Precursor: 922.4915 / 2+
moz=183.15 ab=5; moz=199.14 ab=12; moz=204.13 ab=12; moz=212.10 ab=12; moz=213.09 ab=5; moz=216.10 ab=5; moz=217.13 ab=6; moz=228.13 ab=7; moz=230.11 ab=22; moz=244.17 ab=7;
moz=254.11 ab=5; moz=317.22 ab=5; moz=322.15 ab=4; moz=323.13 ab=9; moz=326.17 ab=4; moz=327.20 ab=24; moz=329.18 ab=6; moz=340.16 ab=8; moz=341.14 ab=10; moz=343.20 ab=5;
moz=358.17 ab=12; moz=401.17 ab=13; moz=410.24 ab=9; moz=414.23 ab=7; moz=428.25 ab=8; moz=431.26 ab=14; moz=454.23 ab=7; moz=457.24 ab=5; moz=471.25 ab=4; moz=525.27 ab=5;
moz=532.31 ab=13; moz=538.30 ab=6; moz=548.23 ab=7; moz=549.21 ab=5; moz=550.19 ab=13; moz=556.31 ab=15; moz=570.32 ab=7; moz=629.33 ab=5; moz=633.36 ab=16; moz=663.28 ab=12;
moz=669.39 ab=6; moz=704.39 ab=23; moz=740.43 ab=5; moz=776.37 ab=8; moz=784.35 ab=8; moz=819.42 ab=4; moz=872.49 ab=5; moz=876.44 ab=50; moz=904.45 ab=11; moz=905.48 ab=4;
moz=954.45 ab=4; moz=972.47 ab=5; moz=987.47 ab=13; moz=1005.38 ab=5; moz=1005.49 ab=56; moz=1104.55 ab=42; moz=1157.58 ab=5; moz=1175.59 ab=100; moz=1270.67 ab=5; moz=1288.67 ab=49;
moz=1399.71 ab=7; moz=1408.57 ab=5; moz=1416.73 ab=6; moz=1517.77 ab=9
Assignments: 199.14 -> b2; 204.13 -> y2; 212.10 -> internal QT-H2O; 216.10 -> internal TN; 228.13 -> internal VQ; 230.11 -> internal QT; 317.22 -> y3; 327.20 -> b3; 329.18 -> internal VQT; 340.16 -> internal QTQ-H2O; 343.20 -> internal TQI; 358.17 -> internal QTQ; 401.17 -> internal VEGD; 410.24 -> b4-H2O; 414.23 -> y4-NH3; 428.25 -> b4; 431.26 -> y4; 457.24 -> internal VQTQ; 471.25 -> internal QTQI; 532.31 -> y5; 538.30 -> b5-H2O; 556.31 -> b5; 633.36 -> y6; 669.39 -> b6; 704.39 -> y7; 740.43 -> b7; 819.42 -> y8; 876.44 -> y9; 987.47 -> y10-H2O; 1005.49 -> y10; 1104.55 -> y11; 1157.58 -> y12-H2O; 1175.59 -> y12; 1270.67 -> y13-H2O; 1288.67 -> y13; 1399.71 -> y14-NH3; 1416.73 -> y14; 1517.77 -> y15
Best hit: VVQTQIAVEGDATTNLGK
P(correct): 0.99
Modified residues: none
Chemical formula: C78H134N22O29
Calculated monoisotopic mass: 1842.9687 Da
Error: -0.1 ppm
Backbone bonds with an ion: 15 of 17
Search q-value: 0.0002
Protein match: Acetolactate synthase catalytic subunit, mitochondrial (ILV2, P07342)
Residues: 416-433
Organism: Saccharomyces cerevisiae
Measured neutral mass: 1842.968 Da
Order not fixed by the main ion series: G17-K18

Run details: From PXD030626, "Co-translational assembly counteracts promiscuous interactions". organism=Saccharomyces cerevisiae. Experimental condition: material: affinity pull-down eluate. The sample was digested using trypsin. What were the spectra measured on? Orbitrap Fusion Lumos. Processing: isotope clusters collapsed and converted to charge 1; other peaks left as measured.